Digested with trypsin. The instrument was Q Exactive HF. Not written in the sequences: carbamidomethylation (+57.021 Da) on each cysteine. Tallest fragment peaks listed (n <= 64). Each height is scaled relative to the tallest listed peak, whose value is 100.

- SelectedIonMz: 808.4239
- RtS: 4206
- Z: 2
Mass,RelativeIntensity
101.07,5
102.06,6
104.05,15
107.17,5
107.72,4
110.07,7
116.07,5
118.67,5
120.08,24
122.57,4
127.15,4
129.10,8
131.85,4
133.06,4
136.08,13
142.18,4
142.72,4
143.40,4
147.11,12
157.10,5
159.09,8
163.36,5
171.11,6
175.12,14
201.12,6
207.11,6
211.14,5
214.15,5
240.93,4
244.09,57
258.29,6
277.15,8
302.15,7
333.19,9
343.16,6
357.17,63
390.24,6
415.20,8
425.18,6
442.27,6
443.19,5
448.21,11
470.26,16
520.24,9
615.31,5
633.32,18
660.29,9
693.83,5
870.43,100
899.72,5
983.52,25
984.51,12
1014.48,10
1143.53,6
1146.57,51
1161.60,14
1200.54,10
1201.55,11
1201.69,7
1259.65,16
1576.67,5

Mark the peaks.
- 175.12: y1 +R
- 333.19: y3 +AS
- 448.21: y4 +D
- 660.29: y6 +PD
- 870.43: y8 +PL
- 983.52: y9 +I
- 1146.57: y10 +Y
- 1259.65: y11 +I
- 244.09: b2 +DQ
- 357.17: b3 +L
- 470.26: b4 +I
- 633.32: b5 +Y
- 615.31: b5-H2O
- 442.27: a4
- 211.14: internal IP
- 277.15: internal IY
- 390.24: internal LIY
- 101.07: Q immonium
- 136.08: Y immonium

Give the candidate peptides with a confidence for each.
1. DQLIYIPLPDDASR | confident

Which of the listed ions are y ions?
y1, y3, y4, y6, y8, y9, y10 and y11.

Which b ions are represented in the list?
b2, b3, b4 and b5.

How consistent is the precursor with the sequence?
Referenced to the computed m/z of 808.4199, the error is +4.9 ppm.